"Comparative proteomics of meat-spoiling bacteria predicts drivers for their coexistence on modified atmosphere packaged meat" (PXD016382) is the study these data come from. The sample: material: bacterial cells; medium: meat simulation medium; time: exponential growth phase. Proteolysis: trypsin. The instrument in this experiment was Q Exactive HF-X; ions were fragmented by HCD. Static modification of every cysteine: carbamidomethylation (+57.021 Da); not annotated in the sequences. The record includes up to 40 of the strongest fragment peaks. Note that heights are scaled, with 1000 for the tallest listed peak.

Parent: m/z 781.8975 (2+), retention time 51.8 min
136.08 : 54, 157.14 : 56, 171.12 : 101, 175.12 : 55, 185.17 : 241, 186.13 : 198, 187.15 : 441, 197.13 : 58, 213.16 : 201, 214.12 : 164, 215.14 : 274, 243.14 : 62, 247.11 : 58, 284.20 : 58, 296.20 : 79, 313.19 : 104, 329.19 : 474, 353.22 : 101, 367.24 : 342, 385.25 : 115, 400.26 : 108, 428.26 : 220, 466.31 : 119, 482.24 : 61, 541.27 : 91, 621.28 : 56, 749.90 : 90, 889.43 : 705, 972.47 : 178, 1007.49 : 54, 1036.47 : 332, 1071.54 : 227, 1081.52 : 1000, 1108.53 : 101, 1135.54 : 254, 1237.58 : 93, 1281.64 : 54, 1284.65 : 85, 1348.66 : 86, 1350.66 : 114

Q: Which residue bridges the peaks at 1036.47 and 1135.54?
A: Here the gap is 99.07, a match for valine (V) with its residue mass of 99.07.

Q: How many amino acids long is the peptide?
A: The peptide has 13 residues.

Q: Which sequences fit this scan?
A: TINVVM(ox)PYFGYSR
How sure: 0.99

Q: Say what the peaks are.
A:
* 136.08 = Imm-Y
* 175.12 = y1
* 186.13 = int NV-CO
* 187.15 = a2
* 197.13 = b2-H2O
* 214.12 = int NV
* 215.14 = b2
* 247.11 = int VM(ox)
* 313.19 = int NVV
* 329.19 = b3
* 400.26 = a4
* 428.26 = b4
* 482.24 = y4
* 749.90 = p-CH4SO^2
* 889.43 = y7
* 972.47 = y8-CH4SO
* 1036.47 = y8
* 1071.54 = y9-CH4SO
* 1135.54 = y9
* 1284.65 = y11-CH4SO
* 1348.66 = y11